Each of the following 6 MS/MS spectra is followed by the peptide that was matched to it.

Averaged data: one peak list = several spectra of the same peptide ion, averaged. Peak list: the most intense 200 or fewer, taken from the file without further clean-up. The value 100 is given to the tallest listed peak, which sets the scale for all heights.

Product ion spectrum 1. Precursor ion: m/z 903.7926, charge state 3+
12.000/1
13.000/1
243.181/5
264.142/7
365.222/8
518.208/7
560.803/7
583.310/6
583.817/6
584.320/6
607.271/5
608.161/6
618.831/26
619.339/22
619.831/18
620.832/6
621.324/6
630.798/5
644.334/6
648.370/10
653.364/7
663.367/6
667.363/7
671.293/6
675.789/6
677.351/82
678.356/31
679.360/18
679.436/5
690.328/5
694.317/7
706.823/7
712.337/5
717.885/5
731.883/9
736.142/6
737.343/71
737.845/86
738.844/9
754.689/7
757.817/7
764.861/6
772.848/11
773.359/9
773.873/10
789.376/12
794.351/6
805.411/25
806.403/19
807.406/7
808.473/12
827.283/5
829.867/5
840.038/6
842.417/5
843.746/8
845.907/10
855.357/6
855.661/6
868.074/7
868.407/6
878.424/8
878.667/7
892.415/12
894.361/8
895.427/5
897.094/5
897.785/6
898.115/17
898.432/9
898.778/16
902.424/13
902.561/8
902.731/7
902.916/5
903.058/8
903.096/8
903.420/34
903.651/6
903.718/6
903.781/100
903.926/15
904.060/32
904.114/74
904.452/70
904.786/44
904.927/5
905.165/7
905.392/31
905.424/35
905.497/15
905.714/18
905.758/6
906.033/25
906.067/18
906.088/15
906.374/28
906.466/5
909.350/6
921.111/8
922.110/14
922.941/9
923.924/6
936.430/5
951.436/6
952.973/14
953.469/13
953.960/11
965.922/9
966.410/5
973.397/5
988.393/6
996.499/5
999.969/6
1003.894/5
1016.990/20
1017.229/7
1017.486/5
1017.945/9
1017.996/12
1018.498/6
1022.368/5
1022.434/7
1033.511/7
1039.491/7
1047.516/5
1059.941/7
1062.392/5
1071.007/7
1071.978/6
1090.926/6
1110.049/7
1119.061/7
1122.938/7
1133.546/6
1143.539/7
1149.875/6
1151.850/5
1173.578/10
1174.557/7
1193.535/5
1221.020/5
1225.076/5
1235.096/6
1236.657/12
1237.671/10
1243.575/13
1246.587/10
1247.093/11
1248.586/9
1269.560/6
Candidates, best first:
  KLPQIVEGWNAPQDNDVQPSQFAK, firm
Identified fragments: 903.781 is precursor 3+, 737.845 is y13 2+ iso1, 677.351 is y6, 904.114 is precursor 3+ iso1, 737.343 is y13 2+, 904.452 is precursor 3+ iso2, 904.786 is precursor 3+ iso3, 678.356 is y6 iso1, 618.831 is b11 2+, 805.411 is y7, 619.339 is b11 2+ iso1, 1016.990 is b18 2+, 806.403 is y7 iso1, 619.831 is b11 2+ iso2, 679.360 is y6 iso2, 898.115 is precursor-NH3 3+, 952.973 is b17 2+, 953.469 is b17 2+ iso1, 1017.996 is b18 2+ iso2, 808.473 is b7, 1236.657 is b11, 953.960 is b17 2+ iso2, 772.848 is y14 2+, 1247.093 is b22 2+ iso1, 1246.587 is b22 2+, 845.907 is b15 2+, 773.873 is y14 2+ iso2, 1237.671 is b11 iso1, 773.359 is y14 2+ iso1, 1248.586 is y11, 922.941 is y16 2+, 365.222 is y3, 807.406 is y7 iso2, 667.363 is b12 2+, 584.320 is b10 2+ iso2, 897.785 is precursor-H2O 3+, 1018.498 is b18 2+ iso3, 1133.546 is y10, 951.436 is y17 2+, 583.817 is b10 2+ iso1, 583.310 is b10 2+, 679.436 is b6, 1017.486 is b18 2+ iso1, 829.867 is y15 2+

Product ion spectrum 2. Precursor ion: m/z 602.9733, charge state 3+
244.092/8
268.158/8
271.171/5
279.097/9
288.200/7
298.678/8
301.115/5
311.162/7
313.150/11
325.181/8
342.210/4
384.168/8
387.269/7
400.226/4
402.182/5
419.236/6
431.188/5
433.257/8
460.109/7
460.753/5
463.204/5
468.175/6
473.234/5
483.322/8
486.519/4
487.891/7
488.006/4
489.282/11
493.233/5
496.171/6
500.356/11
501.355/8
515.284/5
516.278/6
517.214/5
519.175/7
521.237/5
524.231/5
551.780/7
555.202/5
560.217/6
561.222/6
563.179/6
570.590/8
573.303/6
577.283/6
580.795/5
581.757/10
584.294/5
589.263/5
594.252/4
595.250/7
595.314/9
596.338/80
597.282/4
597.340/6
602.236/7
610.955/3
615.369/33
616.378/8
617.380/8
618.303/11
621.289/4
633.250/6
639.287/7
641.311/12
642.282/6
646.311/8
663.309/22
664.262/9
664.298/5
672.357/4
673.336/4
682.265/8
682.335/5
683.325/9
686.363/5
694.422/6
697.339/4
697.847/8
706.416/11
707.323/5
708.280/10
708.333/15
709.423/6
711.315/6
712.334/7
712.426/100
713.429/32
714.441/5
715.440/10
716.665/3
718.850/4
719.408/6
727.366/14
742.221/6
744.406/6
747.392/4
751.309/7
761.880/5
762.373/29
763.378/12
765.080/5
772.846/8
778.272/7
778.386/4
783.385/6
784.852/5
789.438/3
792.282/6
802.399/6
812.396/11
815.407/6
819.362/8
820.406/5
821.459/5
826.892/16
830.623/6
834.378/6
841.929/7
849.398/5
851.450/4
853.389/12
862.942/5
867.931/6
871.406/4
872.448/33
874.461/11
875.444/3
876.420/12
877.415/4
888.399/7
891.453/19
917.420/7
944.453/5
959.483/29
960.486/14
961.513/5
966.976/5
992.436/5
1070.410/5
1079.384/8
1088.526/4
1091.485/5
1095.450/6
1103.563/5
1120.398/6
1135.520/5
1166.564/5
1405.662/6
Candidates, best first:
  LATSAAGEFSC[+57.0215]PDLVIR, firm
Identified fragments: 712.426 is y6, 615.369 is y5, 872.448 is y7, 713.429 is y6 iso1, 959.483 is y8, 960.486 is y8 iso1, 500.356 is y4, 618.303 is y10 2+, 683.325 is b8-H2O, 268.158 is b3-H2O, 616.378 is y5 iso1, 483.322 is y4-NH3, 288.200 is y2, 387.269 is y3, 917.420 is b10-H2O, 694.422 is y6-H2O, 1095.450 is b11, 714.441 is y6 iso2, 682.335 is y12 2+, 515.284 is b6, 271.171 is y2-NH3, 673.336 is y12-H2O 2+, 597.282 is precursor-NH3 3+, 1088.526 is y9-H2O

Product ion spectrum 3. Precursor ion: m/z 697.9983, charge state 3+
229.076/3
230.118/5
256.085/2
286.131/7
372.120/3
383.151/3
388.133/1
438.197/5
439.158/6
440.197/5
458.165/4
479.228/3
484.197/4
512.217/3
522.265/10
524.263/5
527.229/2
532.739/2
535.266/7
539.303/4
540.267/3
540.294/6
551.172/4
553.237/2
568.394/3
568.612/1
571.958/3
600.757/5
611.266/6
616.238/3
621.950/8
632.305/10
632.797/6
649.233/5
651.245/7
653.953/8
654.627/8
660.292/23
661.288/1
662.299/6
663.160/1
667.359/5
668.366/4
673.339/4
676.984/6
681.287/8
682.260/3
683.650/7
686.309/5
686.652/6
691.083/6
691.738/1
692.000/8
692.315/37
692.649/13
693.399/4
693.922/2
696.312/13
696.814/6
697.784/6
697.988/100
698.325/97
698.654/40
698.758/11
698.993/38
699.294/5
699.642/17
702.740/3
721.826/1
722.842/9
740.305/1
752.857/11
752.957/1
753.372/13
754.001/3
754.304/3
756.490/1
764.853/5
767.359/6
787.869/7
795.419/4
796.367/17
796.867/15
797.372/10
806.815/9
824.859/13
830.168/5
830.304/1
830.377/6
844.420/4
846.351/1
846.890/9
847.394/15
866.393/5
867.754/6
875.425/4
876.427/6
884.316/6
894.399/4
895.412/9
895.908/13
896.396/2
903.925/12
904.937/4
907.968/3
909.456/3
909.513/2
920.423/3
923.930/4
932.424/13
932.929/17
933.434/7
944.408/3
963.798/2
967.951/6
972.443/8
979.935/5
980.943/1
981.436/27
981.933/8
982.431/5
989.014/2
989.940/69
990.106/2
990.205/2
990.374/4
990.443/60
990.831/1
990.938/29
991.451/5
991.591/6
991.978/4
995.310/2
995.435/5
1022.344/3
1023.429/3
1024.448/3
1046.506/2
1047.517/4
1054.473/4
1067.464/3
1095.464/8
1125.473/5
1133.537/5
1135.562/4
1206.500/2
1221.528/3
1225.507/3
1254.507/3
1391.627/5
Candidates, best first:
  IN[+0.9840]GNTSLEESHNQQHQVR, firm
Identified fragments: 697.988 is precursor 3+, 698.325 is precursor 3+ iso1, 989.940 is y17 2+, 698.654 is precursor 3+ iso2, 698.993 is precursor 3+ iso3, 692.315 is precursor-NH3 3+, 981.436 is y17-NH3 2+, 660.292 is y17 3+, 932.929 is y16 2+ iso1, 796.367 is y13 2+, 796.867 is y13 2+ iso1, 847.394 is y14 2+ iso1, 895.908 is y15-NH3 2+ iso1, 692.649 is precursor-NH3 3+ iso1, 932.424 is y16 2+, 696.312 is y11 2+, 903.925 is y15 2+, 752.857 is y12 2+, 797.372 is y13 2+ iso2, 522.265 is y4-NH3, 895.412 is y15-NH3 2+, 846.890 is y14 2+, 621.950 is y16 3+, 981.933 is y17-NH3 2+ iso1, 692.000 is precursor-H2O 3+, 286.131 is b3, 787.869 is y13-NH3 2+, 933.434 is y16 2+ iso2, 696.814 is y11 2+ iso1, 830.377 is b8, 982.431 is y17-NH3 2+ iso2, 1391.627 is y11, 1133.537 is y9, 667.359 is y5, 484.197 is b5-NH3, 795.419 is y6, 668.366 is y5 iso1, 539.303 is y4, 923.930 is y16-NH3 2+, 909.456 is y7, 383.151 is b4-NH3, 896.396 is y15-NH3 2+ iso2, 1046.506 is y8

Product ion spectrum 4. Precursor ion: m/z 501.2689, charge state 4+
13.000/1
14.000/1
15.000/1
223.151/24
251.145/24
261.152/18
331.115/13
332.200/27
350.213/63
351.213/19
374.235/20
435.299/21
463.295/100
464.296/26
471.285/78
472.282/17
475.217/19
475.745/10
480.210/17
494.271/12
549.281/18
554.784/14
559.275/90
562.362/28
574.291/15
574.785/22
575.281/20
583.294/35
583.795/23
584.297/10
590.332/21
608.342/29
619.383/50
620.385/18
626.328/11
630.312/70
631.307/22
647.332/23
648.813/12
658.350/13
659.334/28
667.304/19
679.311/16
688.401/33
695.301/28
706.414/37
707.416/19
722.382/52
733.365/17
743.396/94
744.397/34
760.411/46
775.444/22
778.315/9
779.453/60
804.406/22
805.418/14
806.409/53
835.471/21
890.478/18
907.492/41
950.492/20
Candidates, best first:
  HIVLVGSMGGTDINHPLNK, firm
Identified fragments: 463.295 is b4, 471.285 is y4, 350.213 is b3, 722.382 is y6, 619.383 is b6, 706.414 is b7, 583.294 is y11 2+, 688.401 is b7-H2O, 608.342 is y5, 562.362 is b5, 332.200 is b3-H2O, 464.296 is b4 iso1, 251.145 is b2, 223.151 is a2, 583.795 is y11 2+ iso1, 574.785 is y11-NH3 2+, 435.299 is a4, 835.471 is y7, 374.235 is y3, 575.281 is y11-NH3 2+ iso1, 950.492 is y8, 707.416 is b7 iso1, 351.213 is b3 iso1, 620.385 is b6 iso1, 261.152 is y2, 472.282 is y4 iso1, 480.210 is int DINH, 574.291 is y11-H2O 2+, 554.784 is y10 2+, 331.115 is int GGTD, 648.813 is y12 2+, 584.297 is y11 2+ iso2, 475.745 is y8 2+

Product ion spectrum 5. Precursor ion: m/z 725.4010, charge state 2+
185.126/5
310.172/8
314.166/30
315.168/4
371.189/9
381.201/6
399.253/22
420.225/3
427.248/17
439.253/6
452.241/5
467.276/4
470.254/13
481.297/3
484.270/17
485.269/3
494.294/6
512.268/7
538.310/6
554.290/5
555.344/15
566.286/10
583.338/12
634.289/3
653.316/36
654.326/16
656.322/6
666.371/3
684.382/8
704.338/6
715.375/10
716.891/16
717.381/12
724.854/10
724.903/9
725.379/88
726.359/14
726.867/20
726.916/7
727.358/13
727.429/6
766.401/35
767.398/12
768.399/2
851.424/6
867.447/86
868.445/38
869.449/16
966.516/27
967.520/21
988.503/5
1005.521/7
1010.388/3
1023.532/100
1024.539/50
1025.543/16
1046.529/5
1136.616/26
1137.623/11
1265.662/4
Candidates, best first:
  LAELGVTLSNAAYK, firm
Identified fragments: 1023.532 is y10, 867.447 is y8, 1024.539 is y10 iso1, 868.445 is y8 iso1, 653.316 is y6, 766.401 is y7, 314.166 is b3, 966.516 is y9, 1136.616 is y11, 399.253 is a4, 967.520 is y9 iso1, 484.270 is b5, 427.248 is b4, 654.326 is y6 iso1, 1025.543 is y10 iso2, 869.449 is y8 iso2, 555.344 is a6, 583.338 is b6, 767.398 is y7 iso1, 1137.623 is y11 iso1, 566.286 is y5, 371.189 is int AELG, 310.172 is y2, 684.382 is b7, 1005.521 is y10-H2O, 512.268 is y10 2+, 452.241 is y4, 185.126 is b2, 1265.662 is y12, 315.168 is b3 iso1, 485.269 is b5 iso1, 666.371 is b7-H2O, 768.399 is y7 iso2

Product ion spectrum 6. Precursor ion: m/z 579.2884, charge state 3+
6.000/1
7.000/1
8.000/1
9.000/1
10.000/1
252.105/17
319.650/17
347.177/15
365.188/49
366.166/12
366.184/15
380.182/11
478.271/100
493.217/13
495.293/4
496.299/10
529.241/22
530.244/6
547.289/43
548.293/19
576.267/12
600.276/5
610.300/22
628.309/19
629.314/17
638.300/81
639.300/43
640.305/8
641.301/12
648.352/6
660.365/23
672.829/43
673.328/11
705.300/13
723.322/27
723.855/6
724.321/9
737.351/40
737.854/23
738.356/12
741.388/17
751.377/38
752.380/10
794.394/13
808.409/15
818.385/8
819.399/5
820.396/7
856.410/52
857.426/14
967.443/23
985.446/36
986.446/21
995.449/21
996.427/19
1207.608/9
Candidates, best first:
  HNIIC[+57.0215]IEDLVHEIM, firm
Identified fragments: 478.271 is b4, 638.300 is b5, 856.410 is y7, 365.188 is b3, 672.829 is b11 2+, 639.300 is b5 iso1, 737.351 is b12 2+, 751.377 is b6, 985.446 is y8, 737.854 is b12 2+ iso1, 967.443 is y8-H2O, 529.241 is y4, 610.300 is y5-H2O, 995.449 is b8, 986.446 is y8 iso1, 628.309 is y5, 741.388 is y6, 252.105 is b2, 319.650 is b5 2+, 347.177 is b3-H2O, 857.426 is y7 iso1, 738.356 is b12 2+ iso2, 366.166 is int VHE, 673.328 is b11 2+ iso1, 380.182 is int HEI, 752.380 is b6 iso1, 1207.608 is b10, 640.305 is b5 iso2, 530.244 is y4 iso1

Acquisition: The sample derives from Zea mays. MS/MS fragmentation: CID.